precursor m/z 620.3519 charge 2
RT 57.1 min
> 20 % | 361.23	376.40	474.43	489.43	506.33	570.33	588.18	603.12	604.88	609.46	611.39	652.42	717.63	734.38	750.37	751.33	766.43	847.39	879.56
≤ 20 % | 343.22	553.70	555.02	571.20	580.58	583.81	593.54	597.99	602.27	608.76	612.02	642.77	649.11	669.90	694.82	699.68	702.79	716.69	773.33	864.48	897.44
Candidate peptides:
* C[+57.0215]SILNYLK[+229.1629], very strong, 99%
Monoisotopic mass: 1238.6896 Da | Mass error: -0.3 ppm | Bond coverage: 5 of 7 | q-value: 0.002 | Observed mass: 1238.689 Da | Order taken from the database: C1-I3
Peak annotations:
- y(1), 376.40
- y(2), 489.43
- y(3), 652.42
- y(4), 766.43
- y(5), 879.56
- b(3), 361.23
- b(4), 474.43
- b(5), 588.18
- b(7), 864.48
- b(3)-H2O, 343.22
- b(5)-H2O, 570.33
- b(6)-NH3, 734.38
- b(7)-NH3, 847.39
- prec-H2O++, 611.39
- b(5)-H2O 13C, 571.20

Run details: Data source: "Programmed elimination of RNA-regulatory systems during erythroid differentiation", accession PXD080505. Species in the dataset: Homo sapiens and Mus musculus. Sorted reticulocytes lysed in urea, reduced/alkylated, chloroform-methanol precipitated, Trypsin/LysC digested, TMT labeled, pooled, basic pH reversed-phase fractionated (12 fractions), nanoLC on Accucore C18, Orbitrap Lumos/Ascend with FAIMS in SPS-MS3 mode. Sample conditions: material: sorted blood reticulocytes; method: TMT multiplexed, SPS-MS3 with FAIMS; fraction: BPRP fraction 11. The protease used was trypsin. Which fragmentation method? CID. Low-resolution MS/MS; allow 0.5 m/z on fragment masses.